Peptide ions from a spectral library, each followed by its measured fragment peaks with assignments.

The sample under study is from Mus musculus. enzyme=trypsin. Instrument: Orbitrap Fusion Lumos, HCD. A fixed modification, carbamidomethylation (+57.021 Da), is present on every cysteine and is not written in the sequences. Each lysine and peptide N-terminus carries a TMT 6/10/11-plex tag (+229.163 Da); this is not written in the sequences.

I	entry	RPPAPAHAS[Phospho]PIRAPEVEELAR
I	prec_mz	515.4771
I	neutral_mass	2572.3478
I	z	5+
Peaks
110.071/53 (imm. H)
115.086/5
158.092/10 (y1-17)
167.081/5
175.119/42 (y1)
178.226/15
183.149/6
229.129/13 (y2-17)
230.170/22 (whole tag)
241.082/5 (EE-18 internal)
246.156/25 (y2)
248.181/6
259.092/5 (EE internal)
268.181/7
304.863/5
310.194/21
312.214/6
319.526/16 (b7^3)
319.860/16 (b7^3+i)
326.211/8 (b4^2)
342.214/6 (y3-17)
344.249/7
359.240/35 (y3)
366.212/30
366.546/33
369.245/16
372.215/7
374.737/12 (b5^2)
376.276/9
384.479/5
386.271/7 (b1)
389.231/9
396.258/49
408.744/5
410.256/100 (b6^2)
433.755/8
434.006/18
434.256/9
440.754/8
441.005/7
458.499/8
459.919/5
464.788/34
465.498/6
466.783/28
470.272/10 (y4-18)
478.785/46 (b7^2)
482.616/5
482.951/9
488.283/55 (y4)
488.626/9
490.303/8
491.556/7
494.295/5
496.282/8
512.304/9
548.815/34 (b9-98^2)
557.820/5
576.355/5
578.004/25
578.339/44
584.008/7
584.342/15
587.336/35
587.670/74
593.339/11
593.673/21
599.315/19 (y5-18)
610.664/6
611.029/5
611.361/8
617.326/60 (y5)
619.994/13 (b15^3)
620.328/23 (b15^3+i)
620.360/5
634.387/8 (b4-17)
636.383/10
642.361/6
654.382/5
663.708/10
664.378/19 (PIRAPE internal)
682.380/6
690.386/35 (y12^2)
690.888/38 (y12^2+i)
716.394/19 (y6)
723.421/5
724.897/9 (y13-98^2)
725.398/14 (y13-98^2+i)
734.401/5
739.394/7
760.415/16 (y14-98^2)
760.917/17 (y14-98^2+i)
776.441/5
791.508/8 (a6)
802.478/5 (b6-17)
819.505/13 (b6)
845.438/5 (y7)
942.490/10 (y8)
1013.526/7 (y9)
1021.529/5
//
Estimated confidence: high, 99%

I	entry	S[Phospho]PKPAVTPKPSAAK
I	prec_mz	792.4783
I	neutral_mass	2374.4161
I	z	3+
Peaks
110.071/13
115.087/4
138.055/3
141.102/4
155.126/3
157.133/4
169.097/3
173.150/37
175.119/8
175.156/14
178.222/47
181.330/3
188.160/7
199.657/4
204.653/4
229.167/3
230.170/100 (whole tag)
241.769/3
246.033/4
248.181/15
262.151/9
263.636/3
266.289/4
272.729/3
285.585/3
299.192/11
301.208/4
308.011/3
313.244/6
317.202/7
355.036/4
376.276/20 (y1)
386.261/25
389.015/4
397.170/9 (b1)
428.387/4
447.312/5 (y2)
455.317/13
467.973/5
518.351/5 (y3)
556.363/5
578.877/28 (y7^2)
629.401/14 (y8^2)
637.325/4
639.926/5
646.543/5
656.365/4
660.426/7 (y13^3)
660.762/19
674.828/5
701.439/7
702.105/7
702.437/47 (y5)
708.112/4
735.444/4
743.453/11
743.957/21
752.464/6
753.504/6 (b3-98)
759.823/7 (parent-98^3)
760.156/77
762.979/8 (y11^2)
763.486/10 (y11^2+i)
765.826/17
766.160/46
771.510/5
788.513/5 (b9-98^2)
789.016/6 (b9-98^2+i)
797.517/6
818.377/7
823.525/8
942.107/5
947.753/5
973.092/4
976.101/8
990.636/12
1010.510/4
1025.649/5
1038.669/6
1046.151/8
1053.155/6
1053.660/9
1061.164/8
1061.668/13
1062.671/18
1070.669/8
1076.169/6
1076.666/9
1156.748/18 (y7)
1160.589/4
1173.661/4
1255.877/4
1257.796/6 (y8)
1329.775/5
1331.782/5
1370.840/9
1374.791/5
1524.951/10 (y11)
1951.187/5
1953.553/5
//
Estimated confidence: high, 98%

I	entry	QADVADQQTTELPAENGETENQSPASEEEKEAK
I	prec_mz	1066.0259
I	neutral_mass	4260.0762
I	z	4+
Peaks
133.061/6
138.055/19
141.102/10 (PA-28 internal)
168.065/5
169.097/15 (PA internal)
178.223/26
185.092/14 (SP internal)
187.071/12 (AD internal)
195.076/5
203.102/6 (TT internal)
204.087/6
212.103/5
213.087/7 (TE-18 internal)
226.082/7
230.170/36 (whole tag)
231.097/10 (TE internal)
240.098/6
243.109/5 (NQ internal)
244.093/18 (DQ internal)
278.114/7
295.140/7
298.140/14 (PAE internal)
314.134/5
315.130/8 (ADQ internal)
322.184/5
323.135/5
330.234/6 (a1)
355.125/11
357.703/8
358.229/19 (b1)
367.162/5
372.152/7 (DQQ internal)
376.276/16 (y1)
412.183/7 (PAEN internal)
415.216/6
429.266/12 (b2)
447.313/18 (y2)
467.310/6 (y4^2)
479.246/5
531.832/5 (y5^2)
534.270/5
543.276/7
544.293/77 (b3)
576.356/10 (y3)
581.221/6
584.794/8
593.798/10
596.353/6 (y6^2)
598.247/8 (PAENGE internal)
615.367/4 (a4)
626.313/9
635.317/10
643.362/84 (b4)
690.832/5
704.391/9 (y8^2)
713.397/5
714.399/79 (b5)
731.427/4
788.435/42 (y10^2)
829.425/100 (b6)
831.951/24 (y11^2)
846.451/9
887.469/7 (y12-17^2)
895.981/6 (y12^2)
929.489/9 (a7)
933.613/12 (y4)
953.001/11 (y13^2)
957.483/64 (b7)
974.511/6
1000.514/4
1017.523/6 (y14^2)
1033.548/4
1057.547/6 (a8)
1062.655/10 (y5)
1068.046/8 (y15^2)
1085.542/37 (b8)
1129.557/6
1161.078/6 (y17^2)
1186.589/11 (b9)
1191.698/9 (y6)
1218.602/5
1269.626/6 (b10-18)
1287.632/6 (b10)
1320.740/6 (y7)
1357.662/4 (y21-18^2)
1358.156/8 (y21-17^2)
1366.666/13 (y21^2)
1398.668/9 (b11-18)
1407.773/13 (y8)
1416.679/24 (b11)
1418.731/5
1419.739/6
1420.743/6
1421.745/6
1478.806/5 (y9)
1507.778/5
1529.764/8 (b12)
1557.846/4 (y10-18)
1575.861/39 (y10)
1662.894/15 (y11)
//
Estimated confidence: high, 99%